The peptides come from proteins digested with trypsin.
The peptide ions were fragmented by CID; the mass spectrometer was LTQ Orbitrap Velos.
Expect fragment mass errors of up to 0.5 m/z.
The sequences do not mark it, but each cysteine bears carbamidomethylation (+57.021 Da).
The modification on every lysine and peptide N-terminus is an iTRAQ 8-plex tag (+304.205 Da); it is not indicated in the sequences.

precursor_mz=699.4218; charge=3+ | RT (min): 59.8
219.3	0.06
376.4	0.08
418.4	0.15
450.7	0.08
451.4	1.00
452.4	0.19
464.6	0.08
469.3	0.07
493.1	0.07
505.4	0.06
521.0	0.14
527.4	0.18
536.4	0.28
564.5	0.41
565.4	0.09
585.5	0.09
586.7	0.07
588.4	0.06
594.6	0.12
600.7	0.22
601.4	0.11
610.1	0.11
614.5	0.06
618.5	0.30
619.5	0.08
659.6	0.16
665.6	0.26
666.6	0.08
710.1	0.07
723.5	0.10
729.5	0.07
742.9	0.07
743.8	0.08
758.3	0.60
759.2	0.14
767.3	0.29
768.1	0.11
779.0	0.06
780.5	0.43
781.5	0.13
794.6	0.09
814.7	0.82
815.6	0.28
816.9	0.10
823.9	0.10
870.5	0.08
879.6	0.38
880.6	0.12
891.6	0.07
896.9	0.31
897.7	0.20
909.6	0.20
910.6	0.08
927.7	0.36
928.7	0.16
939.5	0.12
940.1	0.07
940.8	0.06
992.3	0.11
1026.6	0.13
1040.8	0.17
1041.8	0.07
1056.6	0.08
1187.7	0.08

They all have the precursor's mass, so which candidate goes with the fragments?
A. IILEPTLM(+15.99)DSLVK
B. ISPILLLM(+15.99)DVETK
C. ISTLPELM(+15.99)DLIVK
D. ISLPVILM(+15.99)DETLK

Option D. The matched b and y ions number 3 for A, 4 for B, 5 for C and 14 for D.

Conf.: 99%
Assigned peaks: 451.4 (y1); 564.5 (y2); 665.6 (y3); 794.6 (y4); 909.6 (y5); 1056.6 (y6); 418.4 (b1); 505.4 (b2); 618.5 (b3); 927.7 (b6); 464.6 (b6^2); 1040.8 (b7); 521.0 (b7^2); 1187.7 (b8); 594.6 (b8^2); 767.3 (b11^2); 823.9 (b12^2); 891.6 (y5-H2O); 758.3 (b11-H2O^2); 585.5 (y7^2 or b8-H2O^2); 814.7 (b5 or b12-H2O^2); 452.4 (y1+i); 565.4 (y2+i); 619.5 (b3+i); 666.6 (y3+i); 910.6 (y5+i); 928.7 (b6+i); 1041.8 (b7+i)